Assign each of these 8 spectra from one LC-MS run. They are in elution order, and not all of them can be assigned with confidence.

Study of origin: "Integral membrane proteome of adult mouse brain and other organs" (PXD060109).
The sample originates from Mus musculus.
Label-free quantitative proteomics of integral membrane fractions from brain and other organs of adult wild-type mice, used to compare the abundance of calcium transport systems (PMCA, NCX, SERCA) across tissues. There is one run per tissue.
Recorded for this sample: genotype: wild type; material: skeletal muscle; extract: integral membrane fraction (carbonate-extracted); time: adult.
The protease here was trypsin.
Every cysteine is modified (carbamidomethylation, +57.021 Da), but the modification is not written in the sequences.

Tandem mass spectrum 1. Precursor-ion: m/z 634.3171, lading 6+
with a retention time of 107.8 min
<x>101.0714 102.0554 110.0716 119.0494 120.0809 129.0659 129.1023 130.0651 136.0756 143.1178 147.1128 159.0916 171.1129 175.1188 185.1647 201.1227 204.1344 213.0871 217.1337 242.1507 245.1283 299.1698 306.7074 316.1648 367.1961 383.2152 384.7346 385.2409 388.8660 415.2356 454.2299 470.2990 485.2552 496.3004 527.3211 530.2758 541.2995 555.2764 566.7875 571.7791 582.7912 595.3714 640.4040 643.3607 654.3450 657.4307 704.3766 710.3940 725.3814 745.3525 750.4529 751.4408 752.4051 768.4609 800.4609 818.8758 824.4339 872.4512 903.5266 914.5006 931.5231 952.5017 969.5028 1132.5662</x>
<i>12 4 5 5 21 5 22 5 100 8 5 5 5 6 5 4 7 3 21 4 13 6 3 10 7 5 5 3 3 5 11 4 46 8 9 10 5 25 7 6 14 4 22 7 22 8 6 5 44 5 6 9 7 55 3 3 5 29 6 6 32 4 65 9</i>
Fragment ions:
imm. Q 101.07
imm. E 102.06
imm. H 110.07
imm. Y 136.08
imm. W 159.09
y(1) 175.12
y(3) 383.22
y(10)+++ 388.87
b(7)++ 415.24
y(4) 496.30
b(4) 530.28
y(10)++ 582.79
y(5) 595.37
b(5) 643.36
y(6) 710.39
y(7) 824.43
y(8) 952.50
ID: KCQILVSDIDYKHPLHEWTCLPDQNDVIHAR
Confidence in the match: 90%
Monoisotopic mass: 3799.8563 Da
Error: +0.7 ppm
Share of listed intensity explained: 25%
Species: Mus musculus
Probable co-eluting peptide: KVLEGLQYPFAVTSYGK (3+, m/z 634.01): y(1) 147.11, y(2) 204.13, y(3) 367.20, y(4) 454.23, b(4) 470.30, b(5) 527.32, y(5) 555.28, b(6) 640.40, y(6) 654.35, y(7) 725.38, b(7) 768.46, y(8) 872.45, b(8) 931.52, y(9) 969.50, y(10) 1132.57

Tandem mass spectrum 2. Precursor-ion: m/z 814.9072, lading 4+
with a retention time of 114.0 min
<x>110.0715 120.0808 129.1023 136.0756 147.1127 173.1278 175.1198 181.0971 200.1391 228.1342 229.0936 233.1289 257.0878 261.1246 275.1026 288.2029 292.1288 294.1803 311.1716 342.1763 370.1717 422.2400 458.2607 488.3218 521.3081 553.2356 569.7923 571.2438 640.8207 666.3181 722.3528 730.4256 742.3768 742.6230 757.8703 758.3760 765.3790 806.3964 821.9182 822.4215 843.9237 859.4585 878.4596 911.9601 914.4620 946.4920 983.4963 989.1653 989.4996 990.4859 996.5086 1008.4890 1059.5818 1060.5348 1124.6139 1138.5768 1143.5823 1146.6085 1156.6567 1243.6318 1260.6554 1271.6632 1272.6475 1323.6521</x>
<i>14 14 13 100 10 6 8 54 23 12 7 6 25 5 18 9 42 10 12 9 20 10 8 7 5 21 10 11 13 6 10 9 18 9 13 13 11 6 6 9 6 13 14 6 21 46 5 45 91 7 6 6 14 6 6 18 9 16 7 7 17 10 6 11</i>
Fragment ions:
imm. H 110.07
imm. F 120.08
y(1)-H2O 129.10
imm. Y 136.08
y(1) 147.11
int VGA 228.13
b(2)-NH3 275.10
b(2) 292.13
y(2) 294.18
y(4) 422.24
y(5) 521.31
y(10)++ 569.79
y(7) 765.38
y(8) 878.46
y(16)++ 911.96
y(27)+++ 989.17
y(27)+++ isotope 989.50
y(10) 1138.58
y(12) 1323.65
ID: YQPEGGRDAISIFHYAKGQPYIDEVGAFK
Confidence in the match: 90%
Monoisotopic mass: 3255.5989 Da
Error: +0.2 ppm
Share of listed intensity explained: 45%
Species: Mus musculus

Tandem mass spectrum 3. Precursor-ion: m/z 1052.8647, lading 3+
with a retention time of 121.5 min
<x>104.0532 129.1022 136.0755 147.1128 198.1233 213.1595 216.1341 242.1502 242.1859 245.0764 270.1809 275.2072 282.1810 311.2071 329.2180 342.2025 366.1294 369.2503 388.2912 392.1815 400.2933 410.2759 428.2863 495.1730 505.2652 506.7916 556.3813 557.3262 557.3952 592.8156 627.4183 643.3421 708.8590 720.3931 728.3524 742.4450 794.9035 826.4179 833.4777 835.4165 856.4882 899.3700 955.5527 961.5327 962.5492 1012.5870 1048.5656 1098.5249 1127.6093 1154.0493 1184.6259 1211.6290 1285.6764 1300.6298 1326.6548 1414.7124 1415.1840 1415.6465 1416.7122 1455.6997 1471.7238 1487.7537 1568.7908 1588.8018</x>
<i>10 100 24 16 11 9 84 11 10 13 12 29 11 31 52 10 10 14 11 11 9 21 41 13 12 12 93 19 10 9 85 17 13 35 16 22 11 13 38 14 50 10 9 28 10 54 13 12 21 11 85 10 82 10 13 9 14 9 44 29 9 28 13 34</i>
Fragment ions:
imm. M 104.05
y(1)-H2O 129.10
imm. Y 136.08
y(1) 147.11
b(2)-H2O 198.12
int IV 213.16
b(2) 216.13
int LQ 242.15
int KI 242.19
int DE 245.08
y(5)-NH3++ 270.18
y(2) 275.21
int PAL 282.18
b(3)-H2O 311.21
b(3) 329.22
int IVE 342.20
int SYD 366.13
y(3) 388.29
int VEY 392.18
a(4) 400.29
b(4)-H2O 410.28
b(4) 428.29
int SYDE 495.17
int IVEY 505.27
y(10)++ 506.79
y(5) 556.38
b(5) 557.33
y(12)++ 592.82
y(6) 627.42
y(13)++ 643.34
y(14)++ 708.86
b(6) 720.39
b(12)++ 728.35
y(7) 742.45
y(16)++ 794.90
b(14)-H2O++ 826.42
b(7) 833.48
b(14)++ 835.42
y(8) 856.49
y(9) 955.55
b(8) 961.53
y(10) 1012.59
b(9) 1048.57
y(21)++ 1098.52
y(11) 1127.61
y(22)-NH3++ 1154.05
y(12) 1184.63
b(10) 1211.63
y(13) 1285.68
y(24)++ 1300.63
b(11) 1326.65
y(14) 1416.71
b(12) 1455.70
y(15) 1487.75
b(13) 1568.79
y(16) 1588.80
ID: SKIVEYLQSYDEITAMTGDGVNDAPALKK
Confidence in the match: 99%
Monoisotopic mass: 3155.5696 Da
Error: +0.8 ppm
Share of listed intensity explained: 95%
Species: Mus musculus

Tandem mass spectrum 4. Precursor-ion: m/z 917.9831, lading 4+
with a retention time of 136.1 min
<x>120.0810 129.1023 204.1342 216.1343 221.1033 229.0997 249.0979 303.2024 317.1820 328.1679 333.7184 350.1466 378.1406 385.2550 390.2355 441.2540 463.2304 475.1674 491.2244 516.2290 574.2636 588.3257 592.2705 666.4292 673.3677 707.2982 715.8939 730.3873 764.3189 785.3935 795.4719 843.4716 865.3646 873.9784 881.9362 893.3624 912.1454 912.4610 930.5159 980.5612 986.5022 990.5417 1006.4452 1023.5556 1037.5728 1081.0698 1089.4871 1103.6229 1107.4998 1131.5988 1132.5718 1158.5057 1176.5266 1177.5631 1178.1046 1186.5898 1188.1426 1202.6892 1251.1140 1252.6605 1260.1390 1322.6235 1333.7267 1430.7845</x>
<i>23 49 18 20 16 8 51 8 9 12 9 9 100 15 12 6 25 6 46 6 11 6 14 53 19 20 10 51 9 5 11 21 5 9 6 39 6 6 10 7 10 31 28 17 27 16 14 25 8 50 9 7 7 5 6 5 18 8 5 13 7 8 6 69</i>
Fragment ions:
imm. F 120.08
y(6)++ 333.72
y(3) 385.26
b(4)-H2O 463.23
y(6) 666.43
y(7) 795.47
y(9) 980.56
b(17)++ 986.50
y(10) 1037.57
b(21)++ 1186.59
b(22)++ 1260.14
ID: LGFYGLHESDLDKVFHLPTTTFIGGQEPALPLR
Confidence in the match: 90%
Monoisotopic mass: 3667.9039 Da
Error: -0.2 ppm
Share of listed intensity explained: 17%
Species: Mus musculus

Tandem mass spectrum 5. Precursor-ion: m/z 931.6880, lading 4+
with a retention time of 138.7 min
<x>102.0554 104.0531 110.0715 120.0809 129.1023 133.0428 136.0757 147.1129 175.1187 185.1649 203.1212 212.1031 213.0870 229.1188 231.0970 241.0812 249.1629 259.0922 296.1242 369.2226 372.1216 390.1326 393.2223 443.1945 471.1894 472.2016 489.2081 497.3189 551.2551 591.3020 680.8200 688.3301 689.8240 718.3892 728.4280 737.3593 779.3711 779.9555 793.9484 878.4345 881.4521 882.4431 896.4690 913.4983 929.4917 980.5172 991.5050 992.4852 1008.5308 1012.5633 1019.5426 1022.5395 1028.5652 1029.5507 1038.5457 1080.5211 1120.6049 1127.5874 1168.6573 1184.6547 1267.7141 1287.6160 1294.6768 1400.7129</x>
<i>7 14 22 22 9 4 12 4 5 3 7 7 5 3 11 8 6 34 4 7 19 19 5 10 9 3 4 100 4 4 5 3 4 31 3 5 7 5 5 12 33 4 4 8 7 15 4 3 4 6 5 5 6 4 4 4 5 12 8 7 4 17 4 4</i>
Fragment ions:
a(1) 102.06
imm. M 104.05
imm. F 120.08
y(1)-H2O 129.10
imm. Y 136.08
y(1) 147.11
int DP 213.09
int LD 229.12
a(2) 231.10
b(2)-H2O 241.08
y(4)++ 249.16
b(2) 259.09
b(3)-H2O 372.12
b(3) 390.13
b(4)-H2O 471.19
b(4) 489.21
y(4) 497.32
y(8)-NH3 896.47
y(8) 913.50
y(9) 1012.56
y(11) 1168.66
y(12) 1267.71
ID: EEMVLDDSAKFM[Oxidation]EYEM[Oxidation]DLTFVGVVGMLDPPRK
Confidence in the match: 85%
Alternative assignments: something unlisted (confidence 15%)
Monoisotopic mass: 3722.7228 Da
Error: +0.0 ppm
Share of listed intensity explained: 50%
Species: Mus musculus

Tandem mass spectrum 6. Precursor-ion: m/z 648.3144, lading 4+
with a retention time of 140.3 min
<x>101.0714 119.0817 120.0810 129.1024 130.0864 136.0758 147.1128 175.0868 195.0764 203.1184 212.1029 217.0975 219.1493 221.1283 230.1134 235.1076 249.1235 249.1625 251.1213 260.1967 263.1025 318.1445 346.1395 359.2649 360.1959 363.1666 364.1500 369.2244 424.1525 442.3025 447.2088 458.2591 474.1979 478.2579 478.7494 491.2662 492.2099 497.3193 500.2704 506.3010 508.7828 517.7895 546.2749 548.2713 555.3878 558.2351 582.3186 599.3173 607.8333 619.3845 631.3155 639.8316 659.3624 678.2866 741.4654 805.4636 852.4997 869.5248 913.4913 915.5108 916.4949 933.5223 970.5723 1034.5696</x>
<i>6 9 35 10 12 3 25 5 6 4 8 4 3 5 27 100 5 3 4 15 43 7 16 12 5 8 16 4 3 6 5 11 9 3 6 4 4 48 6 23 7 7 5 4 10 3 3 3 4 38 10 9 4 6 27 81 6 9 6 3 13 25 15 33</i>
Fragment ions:
imm. F 120.08
y(1)-H2O 129.10
y(1)-NH3 130.09
imm. Y 136.08
y(1) 147.11
y(4)++ 249.16
b(3) 424.15
y(4) 497.32
y(8) 913.49
ID: FM[Oxidation]EYEMDLTFVGVVGMLDPPRK
Confidence in the match: 40%
Alternative assignments: FMEYEM[Oxidation]DLTFVGVVGMLDPPRK (confidence 20%); something unlisted (confidence 40%)
Too few site-determining ions to place the modification firmly.

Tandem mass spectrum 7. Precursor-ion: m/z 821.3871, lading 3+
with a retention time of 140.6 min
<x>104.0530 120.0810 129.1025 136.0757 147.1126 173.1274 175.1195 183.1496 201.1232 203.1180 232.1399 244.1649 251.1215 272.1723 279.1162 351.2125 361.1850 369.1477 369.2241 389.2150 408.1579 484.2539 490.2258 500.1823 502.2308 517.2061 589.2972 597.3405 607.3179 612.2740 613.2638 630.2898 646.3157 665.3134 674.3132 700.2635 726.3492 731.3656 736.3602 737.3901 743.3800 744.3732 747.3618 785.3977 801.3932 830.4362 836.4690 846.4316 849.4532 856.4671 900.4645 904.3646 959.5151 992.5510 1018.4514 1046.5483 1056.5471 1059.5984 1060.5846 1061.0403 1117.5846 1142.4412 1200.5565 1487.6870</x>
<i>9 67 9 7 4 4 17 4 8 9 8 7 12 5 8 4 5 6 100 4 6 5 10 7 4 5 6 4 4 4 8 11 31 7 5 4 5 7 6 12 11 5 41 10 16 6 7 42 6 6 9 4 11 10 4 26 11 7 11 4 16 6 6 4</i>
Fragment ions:
imm. M 104.05
imm. F 120.08
imm. Y 136.08
y(1) 175.12
a(2) 251.12
y(2) 272.17
b(2) 279.12
y(3)-H2O 351.21
y(3) 369.22
b(3) 408.16
y(4) 484.25
y(5) 597.34
b(5) 700.26
y(6)-H2O 726.35
y(7)-CH4SO 737.39
y(6) 744.37
y(7) 801.39
y(8)-CH4SO 836.47
y(8) 900.46
y(10)-CH4SO 992.55
y(10) 1056.55
b(9)-H2O 1142.44
ID: FMEYEMDLTFVGVVGM[Oxidation]LDPPR
Confidence in the match: 99%
Monoisotopic mass: 2461.1368 Da
Error: +1.1 ppm
Share of listed intensity explained: 45%
Species: Mus musculus
Probable co-eluting peptide: QAADMILLDDNFASIVTGVEEGR (3+, m/z 822.07): y(2) 232.14, y(3) 361.19, y(4) 490.23, b(5) 517.21, y(5) 589.30, b(6) 630.29, y(6) 646.32, b(7) 743.38, y(7) 747.36, y(8) 846.43, b(8) 856.47, y(9) 959.52, y(10) 1046.55, y(11) 1117.58, b(11) 1200.56

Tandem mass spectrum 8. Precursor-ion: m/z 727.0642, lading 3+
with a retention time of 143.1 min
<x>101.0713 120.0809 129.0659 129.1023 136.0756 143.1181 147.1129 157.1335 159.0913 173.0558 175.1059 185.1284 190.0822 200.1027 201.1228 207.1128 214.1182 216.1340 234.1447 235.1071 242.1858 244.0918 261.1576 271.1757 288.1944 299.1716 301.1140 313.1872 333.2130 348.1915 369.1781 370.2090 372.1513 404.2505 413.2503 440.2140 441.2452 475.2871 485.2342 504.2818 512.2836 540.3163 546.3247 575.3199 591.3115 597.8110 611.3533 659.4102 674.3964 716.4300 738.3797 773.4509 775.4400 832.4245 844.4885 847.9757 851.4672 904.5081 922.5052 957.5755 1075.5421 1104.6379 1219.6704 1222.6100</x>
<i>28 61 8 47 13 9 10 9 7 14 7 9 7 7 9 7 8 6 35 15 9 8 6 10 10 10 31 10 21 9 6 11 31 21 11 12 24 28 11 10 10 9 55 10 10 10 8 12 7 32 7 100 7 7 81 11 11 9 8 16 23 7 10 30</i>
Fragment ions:
imm. Q 101.07
imm. F 120.08
int AG 129.07
y(1)-H2O 129.10
y(1) 147.11
int AL-CO 157.13
b(2) 173.06
int AL 185.13
int QA 200.10
int LS 201.12
int SF-CO 207.11
int AAA 214.12
y(2)-H2O 216.13
y(2) 234.14
int SF 235.11
int LK 242.19
int DQ 244.09
int FL 261.16
int LAGG 299.17
b(3) 301.11
int QAL 313.19
y(3) 333.21
int LSF 348.19
b(4) 372.15
y(4) 404.25
y(5) 475.29
b(5) 485.23
int FLKD 504.28
y(6) 546.32
y(7) 659.41
y(8) 716.43
y(9) 773.45
b(8) 832.42
y(10) 844.49
y(17)++ 847.98
y(11) 957.58
b(10) 1075.54
y(12) 1104.64
y(13) 1219.67
b(11) 1222.61
ID: GDQALSFLKDFLAGGIAAAVSK
Confidence in the match: 99%
Monoisotopic mass: 2178.1685 Da
Error: +1.1 ppm
Share of listed intensity explained: 79%
Species: Mus musculus